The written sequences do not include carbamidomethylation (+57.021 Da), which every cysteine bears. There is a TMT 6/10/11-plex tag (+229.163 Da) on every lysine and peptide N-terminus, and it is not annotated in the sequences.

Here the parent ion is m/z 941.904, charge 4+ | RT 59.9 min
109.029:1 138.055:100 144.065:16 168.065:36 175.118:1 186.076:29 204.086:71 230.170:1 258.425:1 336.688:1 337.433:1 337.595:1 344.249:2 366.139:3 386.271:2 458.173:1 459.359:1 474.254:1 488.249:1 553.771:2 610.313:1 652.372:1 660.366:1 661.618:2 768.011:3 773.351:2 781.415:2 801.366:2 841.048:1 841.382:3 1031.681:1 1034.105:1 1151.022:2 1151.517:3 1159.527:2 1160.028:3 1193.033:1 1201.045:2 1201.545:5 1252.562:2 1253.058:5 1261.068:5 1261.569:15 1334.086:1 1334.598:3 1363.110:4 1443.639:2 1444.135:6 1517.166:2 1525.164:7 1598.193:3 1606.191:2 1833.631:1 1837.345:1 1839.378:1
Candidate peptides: {"RHEEGHMLN(HexNAc4Hex3Fuc1)CTCFGQGR with an M+2 precursor": "90%"}
Matched intensity: 83%
Cleavages seen: 7 of 16
Source protein: Fibronectin (Fn1, P11276)
Protein positions: 534-550
Assigned peaks:
138.055	HexNAc fragment oxonium
144.065	HexNAc fragment oxonium
168.065	HexNAc-2H2O oxonium
175.118	y1
186.076	HexNAc-H2O oxonium
204.086	HexNAc oxonium
230.170	cleaved tag
366.139	HexHexNAc oxonium
386.271	b1
488.249	b6++
553.771	b7++
610.313	b8++
652.372	b3
773.351	Y0+++
781.415	b4
841.048	Y1+++
841.382	Y1+++ 13C
1159.527	Y0++
1160.028	Y0++ 13C
1261.068	Y1++
1261.569	Y1++ 13C
1334.086	Y1+Fuc++
1334.598	Y1+Fuc++ 13C
1443.639	Y3++
1444.135	Y3++ 13C

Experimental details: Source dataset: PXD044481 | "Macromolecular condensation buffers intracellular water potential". The sample under study is from Mus musculus. The protease here was trypsin. Instrument: Q Exactive; fragmentation: HCD.